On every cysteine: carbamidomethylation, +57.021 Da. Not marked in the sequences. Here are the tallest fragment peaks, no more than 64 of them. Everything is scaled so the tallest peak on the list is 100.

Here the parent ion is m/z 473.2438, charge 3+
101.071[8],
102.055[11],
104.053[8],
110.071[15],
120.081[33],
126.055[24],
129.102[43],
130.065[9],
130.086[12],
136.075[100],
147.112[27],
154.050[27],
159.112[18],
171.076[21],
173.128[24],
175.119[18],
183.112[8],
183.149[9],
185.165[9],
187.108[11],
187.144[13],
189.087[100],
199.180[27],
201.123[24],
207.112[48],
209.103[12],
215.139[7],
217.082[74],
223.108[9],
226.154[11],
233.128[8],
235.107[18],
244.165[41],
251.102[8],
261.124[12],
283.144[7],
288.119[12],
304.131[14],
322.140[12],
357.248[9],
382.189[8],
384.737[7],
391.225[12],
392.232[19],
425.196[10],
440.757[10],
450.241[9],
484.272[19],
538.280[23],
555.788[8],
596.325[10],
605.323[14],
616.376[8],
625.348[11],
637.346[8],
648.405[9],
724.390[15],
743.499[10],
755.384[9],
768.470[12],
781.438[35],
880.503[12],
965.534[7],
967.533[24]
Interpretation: SEAYSVGVHMLPK, probability 0.99
Modifications: none | Chemical formula: C63H100N16O19S | Calculated mass: 1416.7071 Da | Share of listed intensity explained: 61% | Cleavages seen: 9 of 12 | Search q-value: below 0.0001 | Residues whose order the peaks leave open: S1-E2, G7-V8, H9-M10
Marked peaks:
- E immonium, 102.055
- M immonium, 104.053
- H immonium, 110.071
- y1-18, 129.102
- y1-17, 130.086
- Y immonium, 136.075
- y1, 147.112
- SV-28 internal, 159.112
- SV internal, 187.108
- a2, 189.087
- AY-28 internal, 207.112
- b2, 217.082
- YS-28 internal, 223.108
- y2-18, 226.154
- AY internal, 235.107
- y2, 244.165
- YS internal, 251.102
- b3, 288.119
- AYS-18 internal, 304.131
- AYS internal, 322.140
- y3, 357.248
- HML internal, 382.189
- y7^2, 391.225
- GVHM internal, 425.196
- y8^2, 440.757
- y9^2, 484.272
- y5, 625.348
- y7, 781.438
- y8, 880.503
- y9, 967.533

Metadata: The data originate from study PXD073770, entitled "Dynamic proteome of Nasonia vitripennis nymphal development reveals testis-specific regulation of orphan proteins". organism=Nasonia vitripennis. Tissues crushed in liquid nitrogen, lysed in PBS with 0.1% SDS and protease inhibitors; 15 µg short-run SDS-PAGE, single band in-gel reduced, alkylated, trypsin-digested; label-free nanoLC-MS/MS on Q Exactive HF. The protease here was trypsin. Data acquired on Q Exactive HF.